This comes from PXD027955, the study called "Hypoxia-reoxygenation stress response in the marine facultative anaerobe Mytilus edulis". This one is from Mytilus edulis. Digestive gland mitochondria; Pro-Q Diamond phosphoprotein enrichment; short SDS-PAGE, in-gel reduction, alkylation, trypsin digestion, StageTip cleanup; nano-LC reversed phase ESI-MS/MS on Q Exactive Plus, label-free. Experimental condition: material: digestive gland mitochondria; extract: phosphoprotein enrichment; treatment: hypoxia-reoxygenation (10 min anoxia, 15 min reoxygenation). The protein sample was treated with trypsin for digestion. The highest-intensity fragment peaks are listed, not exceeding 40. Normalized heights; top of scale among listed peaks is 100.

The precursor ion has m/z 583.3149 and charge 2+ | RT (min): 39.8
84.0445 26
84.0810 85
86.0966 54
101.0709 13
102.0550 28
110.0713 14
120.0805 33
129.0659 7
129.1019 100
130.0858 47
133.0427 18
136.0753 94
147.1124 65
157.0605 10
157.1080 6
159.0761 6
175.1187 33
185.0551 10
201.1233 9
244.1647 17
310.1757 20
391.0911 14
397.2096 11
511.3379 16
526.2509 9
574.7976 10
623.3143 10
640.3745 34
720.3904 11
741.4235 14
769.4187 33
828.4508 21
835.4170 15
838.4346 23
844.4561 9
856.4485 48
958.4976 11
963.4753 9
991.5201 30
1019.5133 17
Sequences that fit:
  RQLLEESYK [99%]
Elemental formula: C51H84N14O17
Precursor error: +1.2 ppm
Explained intensity: 77%
Bonds covered: 5 of 8
Species: Mytilus edulis
Neutral mass: 1164.615 Da
Order taken from the database: R1-L4
Ion assignments: 84.04 = E-H2O immonium | 84.08 = K-NH3 immonium | 86.10 = L/I immonium | 101.07 = Q immonium | 102.06 = E immonium | 129.10 = y1-H2O | 130.09 = y1-NH3 | 136.08 = Y immonium | 147.11 = y1 | 310.18 = y2 | 397.21 = y3 | 511.34 = b4 | 526.25 = y4 | 574.80 = p-NH3++ | 640.37 = b5 | 741.42 = a6 | 769.42 = b6 | 828.45 = a7 | 838.43 = b7-H2O | 856.45 = b7 | 991.52 = y8-H2O | 1019.51 = b8